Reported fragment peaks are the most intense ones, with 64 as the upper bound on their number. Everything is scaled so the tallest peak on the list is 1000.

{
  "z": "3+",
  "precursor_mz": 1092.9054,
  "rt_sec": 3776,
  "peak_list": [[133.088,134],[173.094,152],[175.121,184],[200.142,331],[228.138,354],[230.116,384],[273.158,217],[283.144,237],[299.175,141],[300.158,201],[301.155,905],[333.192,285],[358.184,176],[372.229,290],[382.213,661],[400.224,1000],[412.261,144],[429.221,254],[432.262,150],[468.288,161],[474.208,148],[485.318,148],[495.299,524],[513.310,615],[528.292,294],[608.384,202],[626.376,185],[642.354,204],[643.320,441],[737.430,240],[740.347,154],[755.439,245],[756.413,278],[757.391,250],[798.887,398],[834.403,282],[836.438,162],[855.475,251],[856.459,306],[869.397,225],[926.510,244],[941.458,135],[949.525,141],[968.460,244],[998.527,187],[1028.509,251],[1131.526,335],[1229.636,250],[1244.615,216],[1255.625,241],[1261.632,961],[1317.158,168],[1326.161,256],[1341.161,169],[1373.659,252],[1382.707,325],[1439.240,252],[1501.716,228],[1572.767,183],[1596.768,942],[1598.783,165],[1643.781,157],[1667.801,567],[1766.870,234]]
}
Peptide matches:
  TAGAVILEPIM[Oxidation]AVDIVAPEDNLGDVMGHVSAR - near certain, 99%
Molecular formula: C141H234N38O47S2; Precursor error: +12.6 ppm; Explained intensity: 73%; Bonds covered: 16 of 31; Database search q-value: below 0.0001
Fragment matches: b2 173.094; y1 175.121; internal NL-CO 200.142; internal NL 228.138; b3 230.116; a4 273.158; b4-H2O 283.144; internal AGAV 299.175; b4 301.155; y3 333.192; internal PIM[Oxidation] 358.184; a5 372.229; b5-H2O 382.213; b5 400.224; internal PIM[Oxidation]A 429.221; y4 432.262; a6 485.318; b6-H2O 495.299; b6 513.310; internal PIM[Oxidation]AV 528.292; b7-H2O 608.384; internal PIM[Oxidation]AVD 643.320; b8-H2O 737.430; b8 755.439; y7 757.391; y15^2 798.887; y16^2 834.403; y8 856.459; y10 1028.509; y24-CH4SO^2 1229.636; y24^2 1261.632; y25-H2O^2 1317.158; y25^2 1326.161; y26^2 1382.707; y27^2 1439.240; y15 1596.768; y16 1667.801; y17 1766.870
Likely interfering peptide: LGELEAAQELYVEMGDVYR (2+, m/z 1093.04): b3 300.158; y6 740.347; y7 869.397; y8 968.460; y9 1131.526; y10 1244.615; y11 1373.659; y12 1501.716

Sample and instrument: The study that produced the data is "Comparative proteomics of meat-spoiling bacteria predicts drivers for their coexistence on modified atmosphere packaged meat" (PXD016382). Experimental condition: material: bacterial cells; medium: meat simulation medium; time: exponential growth phase. The proteins had been digested by trypsin. Acquisition details: instrument Q Exactive HF-X, fragmentation HCD.